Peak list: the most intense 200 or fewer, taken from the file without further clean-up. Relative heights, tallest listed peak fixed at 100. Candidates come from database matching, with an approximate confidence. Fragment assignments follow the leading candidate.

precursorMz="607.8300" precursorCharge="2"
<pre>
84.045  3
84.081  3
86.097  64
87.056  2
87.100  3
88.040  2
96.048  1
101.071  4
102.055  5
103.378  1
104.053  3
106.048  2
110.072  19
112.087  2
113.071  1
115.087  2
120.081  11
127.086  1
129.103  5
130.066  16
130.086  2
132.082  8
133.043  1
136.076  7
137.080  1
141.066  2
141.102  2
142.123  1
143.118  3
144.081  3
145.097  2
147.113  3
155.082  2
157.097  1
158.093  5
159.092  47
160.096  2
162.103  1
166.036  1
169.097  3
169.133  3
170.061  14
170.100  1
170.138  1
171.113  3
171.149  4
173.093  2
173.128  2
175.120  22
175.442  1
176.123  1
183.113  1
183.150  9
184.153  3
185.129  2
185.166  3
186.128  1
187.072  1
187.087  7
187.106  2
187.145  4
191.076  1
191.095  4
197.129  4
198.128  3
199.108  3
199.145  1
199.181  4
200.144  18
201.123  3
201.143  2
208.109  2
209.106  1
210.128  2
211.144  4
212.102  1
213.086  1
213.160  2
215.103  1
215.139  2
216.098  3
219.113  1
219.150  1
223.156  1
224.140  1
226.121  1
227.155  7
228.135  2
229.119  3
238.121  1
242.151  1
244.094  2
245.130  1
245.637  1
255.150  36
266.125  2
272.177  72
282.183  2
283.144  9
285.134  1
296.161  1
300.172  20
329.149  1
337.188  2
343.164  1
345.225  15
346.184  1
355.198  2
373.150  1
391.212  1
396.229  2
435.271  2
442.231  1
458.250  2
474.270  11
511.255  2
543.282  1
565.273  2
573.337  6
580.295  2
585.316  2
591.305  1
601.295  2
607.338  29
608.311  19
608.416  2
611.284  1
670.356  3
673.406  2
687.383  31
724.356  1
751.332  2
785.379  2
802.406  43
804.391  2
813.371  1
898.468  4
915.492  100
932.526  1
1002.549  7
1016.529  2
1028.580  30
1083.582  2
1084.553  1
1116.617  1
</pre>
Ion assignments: 175.120 y1 | 345.225 y3 | 474.270 y4 | 573.337 y5 | 687.383 y6 | 802.406 y7 | 915.492 y8 | 458.250 y8++ | 1028.580 y9 | 300.172 b2 | 158.093 y1-NH3 | 670.356 y6-NH3 | 785.379 y7-NH3 | 898.468 y8-NH3 | 272.177 a2 | 143.118 GL-CO internal | 171.113 GL internal | 187.072 EG internal | 201.123 LD-CO internal | 229.119 LD internal | 329.149 DNV internal | 343.164 LDN internal | 442.231 LDNV internal | 84.045 Imm-E-H2O | 86.097 Imm-L/I | 87.056 Imm-N | 88.040 Imm-D | 102.055 Imm-E | 112.087 Imm-R-NH3 | 159.092 Imm-W | 87.100 Imm-L/I isotope | 160.096 Imm-W isotope | 176.123 y1 isotope
Possible peptides:
* WLLDNVEGLR (confidence 99%)
PTMs: none
Theoretical neutral mass: 1213.6455 Da
Precursor error: -0.1 ppm
Backbone bonds with an ion: 8 of 9

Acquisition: The sample was obtained from Streptomyces rimosus subsp. rimosus. The sample: material: cells. Protease for the digest: trypsin. Spectra from Q Exactive HF. Note that fragments of known charge are reported as if singly charged.